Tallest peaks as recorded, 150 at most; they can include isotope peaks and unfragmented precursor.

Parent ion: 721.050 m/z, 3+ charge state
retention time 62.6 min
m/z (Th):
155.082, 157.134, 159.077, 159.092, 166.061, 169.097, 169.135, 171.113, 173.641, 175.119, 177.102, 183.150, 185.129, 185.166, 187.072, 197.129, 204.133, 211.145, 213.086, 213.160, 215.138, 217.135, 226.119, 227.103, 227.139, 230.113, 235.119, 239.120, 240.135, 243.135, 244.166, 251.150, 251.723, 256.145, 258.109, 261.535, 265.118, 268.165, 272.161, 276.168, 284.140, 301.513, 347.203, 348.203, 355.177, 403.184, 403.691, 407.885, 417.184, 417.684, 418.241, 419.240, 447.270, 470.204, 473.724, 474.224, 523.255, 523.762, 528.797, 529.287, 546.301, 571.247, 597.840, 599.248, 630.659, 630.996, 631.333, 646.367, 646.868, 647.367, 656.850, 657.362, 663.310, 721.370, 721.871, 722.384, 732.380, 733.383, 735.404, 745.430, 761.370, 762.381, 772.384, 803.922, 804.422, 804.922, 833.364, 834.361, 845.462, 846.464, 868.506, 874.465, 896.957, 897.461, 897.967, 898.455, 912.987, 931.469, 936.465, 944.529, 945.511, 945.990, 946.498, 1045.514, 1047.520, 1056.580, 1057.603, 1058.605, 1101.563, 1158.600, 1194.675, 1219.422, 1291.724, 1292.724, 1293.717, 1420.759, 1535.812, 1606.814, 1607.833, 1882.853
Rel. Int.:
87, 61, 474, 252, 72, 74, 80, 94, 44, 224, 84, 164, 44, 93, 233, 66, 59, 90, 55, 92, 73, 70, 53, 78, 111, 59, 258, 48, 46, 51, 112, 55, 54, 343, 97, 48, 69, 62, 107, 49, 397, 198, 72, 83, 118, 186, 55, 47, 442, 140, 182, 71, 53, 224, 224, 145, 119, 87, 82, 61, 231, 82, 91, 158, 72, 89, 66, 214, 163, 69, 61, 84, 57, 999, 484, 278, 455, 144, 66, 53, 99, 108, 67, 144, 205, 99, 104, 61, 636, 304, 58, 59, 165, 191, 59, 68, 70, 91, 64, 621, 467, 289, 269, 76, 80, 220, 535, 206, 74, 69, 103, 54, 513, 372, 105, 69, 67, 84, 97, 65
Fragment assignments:
y1 175.119
y2 276.168
y3 347.203
y4 418.241
y5 546.301
y6 732.380
y7 845.462
y8 944.529
y9 1057.603
y10 1194.675
y10++ 597.840
y11 1291.724
y11++ 646.367
y12 1420.759
y13 1535.812
y14 1606.814
y14++ 803.922
y15++ 896.957
y16+++ 630.659
b2 159.077
b3 272.161
a3 244.166
int(PHL) 348.203
int(PWA) 355.177
int(PHLV) 447.270
int(PWAD) 470.204
int(PWADE) 599.248
imm(W) 159.092
y4 isotope 419.240
y16+++ isotope 630.996
y16+++ 2nd isotope 631.333
y11++ isotope 646.868
y11++ 2nd isotope 647.367
y6 isotope 733.383
y14++ isotope 804.422
y14++ 2nd isotope 804.922
y7 isotope 846.464
y15++ isotope 897.461
y15++ 2nd isotope 897.967
y9 isotope 1058.605
y11 isotope 1292.724
y11 2nd isotope 1293.717
Best hit: SALPWADEPHLVLWQAATR, probability 99%
Mods: none | Share of listed intensity explained: 45% | Neutral mass: 2160.128 Da | Termini: one end was not made by the enzyme

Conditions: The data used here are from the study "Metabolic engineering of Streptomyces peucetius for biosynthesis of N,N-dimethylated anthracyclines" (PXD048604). Organism of origin: Streptomyces peucetius subsp. caesius. Proteins were proteolysed with trypsin. Instrument and fragmentation method: Q Exactive HF, HCD.